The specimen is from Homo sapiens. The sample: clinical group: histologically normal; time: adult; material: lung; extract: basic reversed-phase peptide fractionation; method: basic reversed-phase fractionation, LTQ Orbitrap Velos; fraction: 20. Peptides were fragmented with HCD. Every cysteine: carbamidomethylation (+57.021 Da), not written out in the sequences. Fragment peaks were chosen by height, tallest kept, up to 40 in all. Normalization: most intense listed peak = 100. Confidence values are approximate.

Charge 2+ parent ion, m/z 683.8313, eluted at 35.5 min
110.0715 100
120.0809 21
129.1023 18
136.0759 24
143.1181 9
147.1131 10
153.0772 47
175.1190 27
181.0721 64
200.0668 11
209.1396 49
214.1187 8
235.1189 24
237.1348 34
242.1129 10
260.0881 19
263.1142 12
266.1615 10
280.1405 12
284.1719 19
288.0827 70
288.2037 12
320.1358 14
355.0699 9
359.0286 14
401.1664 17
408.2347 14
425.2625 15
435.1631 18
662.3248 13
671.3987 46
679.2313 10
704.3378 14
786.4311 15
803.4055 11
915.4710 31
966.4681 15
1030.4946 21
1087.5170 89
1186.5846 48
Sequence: (carb)-HVGDEDFVHLR (99%)
Mods: carbamylation on the N-terminus
Formula: C59H87N19O19
Explained intensity: 64%
Cleavages seen: 9 of 10
Taxon: Homo sapiens
Order taken from the database: F7-V8
Assigned peaks: [(110.0715, "imm(H)"), (1087.5170, "y9"), (181.0721, "b1"), (209.1396, "internal VH-CO"), (1186.5846, "y10"), (153.0772, "a1"), (671.3987, "y5"), (237.1348, "internal VH"), (915.4710, "y7"), (175.1190, "y1"), (120.0809, "imm(F)"), (1030.4946, "y8"), (401.1664, "internal VGDE"), (425.2625, "y3"), (786.4311, "y6"), (408.2347, "y3-NH3"), (280.1405, "b2"), (288.2037, "y2")]